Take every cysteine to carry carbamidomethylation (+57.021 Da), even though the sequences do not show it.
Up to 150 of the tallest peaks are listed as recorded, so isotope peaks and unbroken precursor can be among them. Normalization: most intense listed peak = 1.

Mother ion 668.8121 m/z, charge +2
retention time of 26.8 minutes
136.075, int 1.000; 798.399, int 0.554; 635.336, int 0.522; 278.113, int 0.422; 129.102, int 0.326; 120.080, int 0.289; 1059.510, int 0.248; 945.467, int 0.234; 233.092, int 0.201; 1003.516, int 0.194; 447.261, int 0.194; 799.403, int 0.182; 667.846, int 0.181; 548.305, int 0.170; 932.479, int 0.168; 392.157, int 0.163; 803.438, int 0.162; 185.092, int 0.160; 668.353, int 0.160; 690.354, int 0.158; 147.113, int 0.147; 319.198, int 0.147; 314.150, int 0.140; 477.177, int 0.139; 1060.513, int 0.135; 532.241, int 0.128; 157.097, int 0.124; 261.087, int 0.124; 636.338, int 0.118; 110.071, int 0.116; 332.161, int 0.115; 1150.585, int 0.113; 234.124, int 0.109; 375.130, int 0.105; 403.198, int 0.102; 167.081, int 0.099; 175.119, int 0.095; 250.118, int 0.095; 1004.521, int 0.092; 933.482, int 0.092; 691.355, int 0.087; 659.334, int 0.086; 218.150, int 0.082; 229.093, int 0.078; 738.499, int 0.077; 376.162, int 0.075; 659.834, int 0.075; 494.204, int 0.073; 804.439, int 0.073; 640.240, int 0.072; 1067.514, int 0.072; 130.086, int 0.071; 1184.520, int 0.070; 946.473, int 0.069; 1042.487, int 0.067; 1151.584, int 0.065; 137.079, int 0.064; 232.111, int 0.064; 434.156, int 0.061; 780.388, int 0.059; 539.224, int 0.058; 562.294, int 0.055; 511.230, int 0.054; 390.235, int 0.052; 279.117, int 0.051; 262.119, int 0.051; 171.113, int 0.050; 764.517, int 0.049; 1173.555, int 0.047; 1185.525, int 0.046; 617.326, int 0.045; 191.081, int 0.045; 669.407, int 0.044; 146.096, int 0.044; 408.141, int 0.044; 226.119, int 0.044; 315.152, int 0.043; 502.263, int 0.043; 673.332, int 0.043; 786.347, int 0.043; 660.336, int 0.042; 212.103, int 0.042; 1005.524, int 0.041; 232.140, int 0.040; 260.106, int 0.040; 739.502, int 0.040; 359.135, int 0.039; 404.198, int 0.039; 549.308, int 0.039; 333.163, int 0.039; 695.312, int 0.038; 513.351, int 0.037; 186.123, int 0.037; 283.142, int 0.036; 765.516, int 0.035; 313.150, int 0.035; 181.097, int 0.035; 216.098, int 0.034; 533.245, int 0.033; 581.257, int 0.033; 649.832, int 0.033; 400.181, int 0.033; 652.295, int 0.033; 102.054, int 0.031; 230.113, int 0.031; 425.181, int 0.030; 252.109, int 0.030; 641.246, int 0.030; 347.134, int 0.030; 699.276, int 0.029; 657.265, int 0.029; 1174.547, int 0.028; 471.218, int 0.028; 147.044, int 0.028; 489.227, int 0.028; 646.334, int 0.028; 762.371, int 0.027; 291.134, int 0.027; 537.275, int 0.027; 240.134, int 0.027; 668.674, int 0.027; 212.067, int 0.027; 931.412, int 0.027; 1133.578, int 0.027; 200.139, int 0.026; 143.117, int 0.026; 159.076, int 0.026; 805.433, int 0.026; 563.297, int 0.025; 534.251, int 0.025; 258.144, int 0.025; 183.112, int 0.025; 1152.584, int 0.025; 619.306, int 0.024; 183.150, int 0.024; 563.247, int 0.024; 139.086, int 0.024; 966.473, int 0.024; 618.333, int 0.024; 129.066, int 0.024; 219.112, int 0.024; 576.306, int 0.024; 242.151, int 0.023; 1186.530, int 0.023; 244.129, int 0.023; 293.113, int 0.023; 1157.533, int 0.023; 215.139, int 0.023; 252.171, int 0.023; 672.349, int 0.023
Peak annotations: y1 +K (147.113) | y2 +A (218.150) | y3 +T (319.198) | y4 +A (390.235) | y5 +G (447.261) | y6 +T (548.305) | y7 +S (635.336) | y8 +Y (798.399) | y9 +F (945.467) | y10 +N (1059.510) | y11 +N (1173.555) | b2 +YN (278.113) | b3 +N (392.157) | b4 +F (539.224) | y1-H2O (129.102) | y1-NH3 (130.086) | y2-H2O (200.139) | y7-H2O (617.326) | y8-H2O (780.388) | y10-NH3 (1042.487) | b2-H2O (260.106) | b2-NH3 (261.087) | b3-NH3 (375.130) | a2 (250.118) | a4 (511.230) | int(GA) (129.066) | int(TG) (159.076) | int(TGA-H2O) (212.103) | int(ATA-H2O) (226.119) | int(NN) (229.093) | int(TGA) (230.113) | int(NF-CO) (234.124) | int(ATA) (244.129) | int(NF) (262.119) | int(NNF) (376.162) | int(NFY) (425.181) | F immonium (120.080) | Y immonium (136.075) | Y immonium iso1 (137.079) | b2 iso1 (279.117) | y6 iso1 (549.308) | y7-H2O iso1 (618.333) | y7 iso1 (636.338) | y8 iso1 (799.403) | y9 iso1 (946.473) | y10 iso1 (1060.513)
Potential peptides:
1. YNNFYSTGATAK 99%
Modified residues: none
Theoretical neutral mass: 1335.6095 Da
Share of listed intensity explained: 52%
Backbone bonds with an ion: 11 of 11

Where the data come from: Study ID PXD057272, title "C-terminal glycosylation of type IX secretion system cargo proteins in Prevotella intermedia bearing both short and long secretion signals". The sample originates from Prevotella intermedia ATCC 25611 = DSM 20706. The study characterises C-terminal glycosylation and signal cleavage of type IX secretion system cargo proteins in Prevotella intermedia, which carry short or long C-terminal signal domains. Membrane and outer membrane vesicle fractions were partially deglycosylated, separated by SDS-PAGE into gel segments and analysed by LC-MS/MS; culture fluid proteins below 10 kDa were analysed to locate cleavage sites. Experimental condition: strain: ATCC 25611; medium: brain-heart infusion and tryptic soy broth with hemin, vitamin K and cysteine; time: 24 h growth. The proteins were cleaved with trypsin. Measured on Orbitrap Fusion Lumos.